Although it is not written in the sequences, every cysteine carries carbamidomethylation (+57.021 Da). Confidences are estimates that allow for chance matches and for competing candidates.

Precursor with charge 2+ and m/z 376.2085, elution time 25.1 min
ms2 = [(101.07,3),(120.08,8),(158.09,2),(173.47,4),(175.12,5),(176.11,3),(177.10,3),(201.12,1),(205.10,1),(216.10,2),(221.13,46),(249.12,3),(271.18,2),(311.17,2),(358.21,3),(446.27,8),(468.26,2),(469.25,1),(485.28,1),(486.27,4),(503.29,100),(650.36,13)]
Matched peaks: imm F at 120.08 | y1-17 at 158.09 | y1 at 175.12 | int(FG-28) at 177.10 | int(SL) at 201.12 | int(FG) at 205.10 | int(GAS) at 216.10 | a2 at 221.13 | b2 at 249.12 | y2-17 at 271.18 | y3-17 at 358.21 | y4 at 446.27 | y5-18 at 485.28 | y5-17 at 486.27 | y5 at 503.29 | y6 at 650.36
Top candidate: TFGASLR 99%
Molecular formula: C33H54N10O10; Monoisotopic mass: 750.4024 Da; Precursor mass error: +0.0 ppm; Intensity explained: 93%; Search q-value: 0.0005; Measured neutral mass: 750.402 Da; Order not fixed by the main ion series: A4-L6

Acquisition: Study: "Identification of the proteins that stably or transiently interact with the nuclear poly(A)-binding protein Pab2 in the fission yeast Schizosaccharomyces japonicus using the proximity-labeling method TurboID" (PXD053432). Species: Schizosaccharomyces japonicus. Recorded for this sample: material: vegetative cells; genotype: parental strain (untagged); treatment: no bait (parental control); extract: streptavidin enrichment of biotinylated proteins. Protease used: trypsin. MS2 spectra: HCD, acquired on Orbitrap Fusion.